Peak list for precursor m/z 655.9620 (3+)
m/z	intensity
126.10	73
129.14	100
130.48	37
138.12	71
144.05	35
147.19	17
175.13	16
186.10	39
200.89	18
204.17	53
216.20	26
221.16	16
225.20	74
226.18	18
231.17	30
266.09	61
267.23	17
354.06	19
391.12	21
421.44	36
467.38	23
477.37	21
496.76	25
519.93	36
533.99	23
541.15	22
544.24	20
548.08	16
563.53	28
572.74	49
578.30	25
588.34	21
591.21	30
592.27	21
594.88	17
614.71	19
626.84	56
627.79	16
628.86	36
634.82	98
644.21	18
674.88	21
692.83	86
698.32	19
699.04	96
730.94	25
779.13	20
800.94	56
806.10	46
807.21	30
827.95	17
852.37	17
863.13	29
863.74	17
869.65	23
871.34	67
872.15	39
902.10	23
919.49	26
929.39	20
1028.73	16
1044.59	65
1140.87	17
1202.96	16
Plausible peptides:
1) SHEETDSTKEEAAKM[+15.9949]EK (probable, 90%)
Elemental formula: C78H128N22O35S | Theoretical neutral mass: 1964.8633 Da | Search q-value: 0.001 | From protein: Secretogranin-3 (SCG3, Q8WXD2) | Protein positions: 362-378 | Protein's organism: Homo sapiens | Order not shown by the fragments: S1-H2, E4-S7, T8-E10, E11-E16
Annotation: [(129.14, "y1-H2O"), (147.19, "y1"), (225.20, "b2"), (354.06, "b3"), (467.38, "y8-H2O++"), (572.74, "b10++"), (591.21, "y10++"), (871.34, "y15++")]

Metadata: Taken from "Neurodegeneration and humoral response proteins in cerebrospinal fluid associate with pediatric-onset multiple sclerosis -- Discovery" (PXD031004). The biological material was derived from Homo sapiens. The sample: material: cerebrospinal fluid; time: first demyelinating attack. The enzyme used for digestion was trypsin. MS/MS acquired on Orbitrap Fusion. Fragment masses are of low resolution, good to about 0.5 m/z.